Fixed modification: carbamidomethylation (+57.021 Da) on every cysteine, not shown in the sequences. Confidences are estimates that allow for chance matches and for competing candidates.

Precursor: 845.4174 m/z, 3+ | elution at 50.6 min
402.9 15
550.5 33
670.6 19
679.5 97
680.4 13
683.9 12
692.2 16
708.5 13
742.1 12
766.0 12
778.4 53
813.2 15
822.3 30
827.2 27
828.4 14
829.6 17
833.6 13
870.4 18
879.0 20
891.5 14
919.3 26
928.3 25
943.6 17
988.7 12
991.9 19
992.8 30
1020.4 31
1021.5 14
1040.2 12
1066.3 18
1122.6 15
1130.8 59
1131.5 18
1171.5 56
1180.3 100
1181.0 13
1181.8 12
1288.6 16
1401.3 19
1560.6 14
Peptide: LNKVDMVDDEELLELVEM(ox)EVR - 0.99
Formula: C107H180N26O40S2 | Theoretical neutral mass: 2533.2292 Da | Intensity explained: 57% | Backbone bonds with an ion: 8 of 20 | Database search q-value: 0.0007 | Observed mass: 2533.230 Da | Specificity: one end was not made by the enzyme | Stretches of unproven order: L1-E11, M18-E19
Assignments:
402.9 15 n/a
550.5 33 y(4)
670.6 19 n/a
679.5 97 y(5)
680.4 13 y(5) isotope
683.9 12 n/a
692.2 16 n/a
708.5 13 n/a
742.1 12 n/a
766.0 12 n/a
778.4 53 y(6)
813.2 15 n/a
822.3 30 b(14) 2+
827.2 27 n/a
828.4 14 n/a
829.6 17 n/a
833.6 13 n/a
870.4 18 n/a
879.0 20 b(15) 2+
891.5 14 y(7)
919.3 26 n/a
928.3 25 n/a
943.6 17 n/a
988.7 12 n/a
991.9 19 n/a
992.8 30 b(17) 2+
1020.4 31 y(8)
1021.5 14 y(8) isotope
1040.2 12 n/a
1066.3 18 n/a
1122.6 15 n/a
1130.8 59 b(19) 2+
1131.5 18 n/a
1171.5 56 b(20)-H2O 2+
1180.3 100 b(20) 2+
1181.0 13 n/a
1181.8 12 n/a
1288.6 16 b(11)
1401.3 19 n/a
1560.6 14 n/a

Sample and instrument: The study covers Acetobacterium wieringae and Anaerotignum neopropionicum DSM 3847. Sample details: strain: Acetobacterium wieringae strain JM + Anaerotignum neopropionicum DSM 3847; material: cell pellet; treatment: carbon monoxide with 20 mM acetate; medium: basal medium with 1 mM formate, 0.1 g/L yeast extract, 20 mM acetate, CO/N2/CO2 (50:30:20) headspace; time: day 4; extract: SDS lysate, in-gel trypsin digest; fraction: gel slice 2. Proteolysis was carried out with trypsin. How were the spectra acquired? On LTQ Orbitrap, using CID. Low-resolution MS/MS; allow 0.5 m/z on fragment masses.